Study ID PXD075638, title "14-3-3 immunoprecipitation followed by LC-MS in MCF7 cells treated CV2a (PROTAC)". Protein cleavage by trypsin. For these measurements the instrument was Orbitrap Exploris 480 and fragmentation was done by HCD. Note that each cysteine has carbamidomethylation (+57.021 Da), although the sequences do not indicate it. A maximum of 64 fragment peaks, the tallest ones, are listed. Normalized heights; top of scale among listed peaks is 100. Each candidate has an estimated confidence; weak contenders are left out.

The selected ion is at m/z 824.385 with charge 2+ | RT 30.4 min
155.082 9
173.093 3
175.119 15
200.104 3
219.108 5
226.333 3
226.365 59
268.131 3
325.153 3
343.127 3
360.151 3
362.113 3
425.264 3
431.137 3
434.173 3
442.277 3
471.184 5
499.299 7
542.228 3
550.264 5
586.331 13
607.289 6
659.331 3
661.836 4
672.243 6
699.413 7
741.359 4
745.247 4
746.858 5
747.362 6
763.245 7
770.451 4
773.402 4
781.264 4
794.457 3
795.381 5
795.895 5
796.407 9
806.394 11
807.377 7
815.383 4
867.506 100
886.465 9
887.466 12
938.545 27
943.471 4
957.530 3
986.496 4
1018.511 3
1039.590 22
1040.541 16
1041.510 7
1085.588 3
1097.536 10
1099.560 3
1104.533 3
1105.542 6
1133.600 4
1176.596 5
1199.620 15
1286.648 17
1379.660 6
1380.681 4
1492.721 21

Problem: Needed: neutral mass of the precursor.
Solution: That works out to 1646.755 Da: (m/z − 1.00728) × 2.

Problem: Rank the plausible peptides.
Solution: GSGCSCTAPALSGPVAR
Estimated probability: 99%

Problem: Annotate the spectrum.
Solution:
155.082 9 GP internal
173.093 3 TA internal
175.119 15 y1
200.104 3 unknown
219.108 5 unknown
226.333 3 unknown
226.365 59 unknown
268.131 3 unknown
325.153 3 unknown
343.127 3 unknown
360.151 3 unknown
362.113 3 b4
425.264 3 unknown
431.137 3 b5-H2O
434.173 3 unknown
442.277 3 y4
471.184 5 unknown
499.299 7 y5
542.228 3 unknown
550.264 5 unknown
586.331 13 y6
607.289 6 unknown
659.331 3 unknown
661.836 4 unknown
672.243 6 unknown
699.413 7 y7
741.359 4 unknown
745.247 4 unknown
746.858 5 unknown
747.362 6 unknown
763.245 7 b8-H2O
770.451 4 y8
773.402 4 unknown
781.264 4 b8
794.457 3 unknown
795.381 5 unknown
795.895 5 unknown
796.407 9 unknown
806.394 11 unknown
807.377 7 unknown
815.383 4 precursor-H2O++
867.506 100 y9
886.465 9 unknown
887.466 12 unknown
938.545 27 y10
943.471 4 unknown
957.530 3 unknown
986.496 4 unknown
1018.511 3 unknown
1039.590 22 y11
1040.541 16 unknown
1041.510 7 unknown
1085.588 3 unknown
1097.536 10 unknown
1099.560 3 unknown
1104.533 3 unknown
1105.542 6 unknown
1133.600 4 unknown
1176.596 5 unknown
1199.620 15 y12
1286.648 17 y13
1379.660 6 unknown
1380.681 4 unknown
1492.721 21 unknown

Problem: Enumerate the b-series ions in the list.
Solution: b4 and b8.